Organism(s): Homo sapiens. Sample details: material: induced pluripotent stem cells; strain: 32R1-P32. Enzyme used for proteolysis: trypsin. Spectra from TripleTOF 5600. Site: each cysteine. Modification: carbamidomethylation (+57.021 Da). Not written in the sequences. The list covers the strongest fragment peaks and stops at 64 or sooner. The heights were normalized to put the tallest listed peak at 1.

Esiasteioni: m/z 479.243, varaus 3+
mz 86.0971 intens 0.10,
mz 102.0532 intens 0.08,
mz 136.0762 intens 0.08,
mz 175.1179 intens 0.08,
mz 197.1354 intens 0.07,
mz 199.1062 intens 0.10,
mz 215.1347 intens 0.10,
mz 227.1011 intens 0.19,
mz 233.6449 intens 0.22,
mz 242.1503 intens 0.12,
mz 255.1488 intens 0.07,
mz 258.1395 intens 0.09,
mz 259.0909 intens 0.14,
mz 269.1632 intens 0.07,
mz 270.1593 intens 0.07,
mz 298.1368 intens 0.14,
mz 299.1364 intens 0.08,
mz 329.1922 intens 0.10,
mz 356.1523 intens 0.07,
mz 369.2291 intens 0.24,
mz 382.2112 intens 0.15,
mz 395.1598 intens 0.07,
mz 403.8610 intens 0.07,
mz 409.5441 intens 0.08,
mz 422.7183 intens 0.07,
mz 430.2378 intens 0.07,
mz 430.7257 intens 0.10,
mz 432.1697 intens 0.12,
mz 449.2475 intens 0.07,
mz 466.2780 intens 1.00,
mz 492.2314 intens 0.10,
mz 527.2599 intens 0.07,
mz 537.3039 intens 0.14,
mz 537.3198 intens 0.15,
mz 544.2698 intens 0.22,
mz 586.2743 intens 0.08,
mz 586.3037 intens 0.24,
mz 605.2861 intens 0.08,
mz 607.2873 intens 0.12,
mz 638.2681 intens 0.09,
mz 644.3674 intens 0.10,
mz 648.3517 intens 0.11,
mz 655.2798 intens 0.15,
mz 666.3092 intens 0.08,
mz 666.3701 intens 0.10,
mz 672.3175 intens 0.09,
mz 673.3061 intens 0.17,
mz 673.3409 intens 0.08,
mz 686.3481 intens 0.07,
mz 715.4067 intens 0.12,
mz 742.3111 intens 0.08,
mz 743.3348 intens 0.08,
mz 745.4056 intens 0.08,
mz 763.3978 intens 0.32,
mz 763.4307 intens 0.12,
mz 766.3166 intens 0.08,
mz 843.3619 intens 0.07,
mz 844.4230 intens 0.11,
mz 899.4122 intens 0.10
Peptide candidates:
#1 LQSSQEPEAPPPR - 99%
Modified residues: none
Intensity explained: 49%
Cleavages seen: 8 of 12
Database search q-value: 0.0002
Organism: Homo sapiens
Order not fixed by the main ion series: L1-Q2, S3-Q5
Interpreted peaks: 175.1179 y(1) | 369.2291 y(3) | 466.2780 y(4) | 233.6449 y(4)^2 | 537.3198 y(5) | 269.1632 y(5)^2 | 666.3701 y(6) | 763.3978 y(7) | 382.2112 y(7)^2 | 242.1503 b(2) | 544.2698 b(5) | 673.3061 b(6) | 899.4122 b(8) | 255.1488 y(2)-NH3 | 449.2475 y(4)-NH3 | 648.3517 y(6)-H2O | 745.4056 y(7)-H2O | 199.1062 internal EP-CO | 227.1011 internal EP | 86.0971 imm. L/I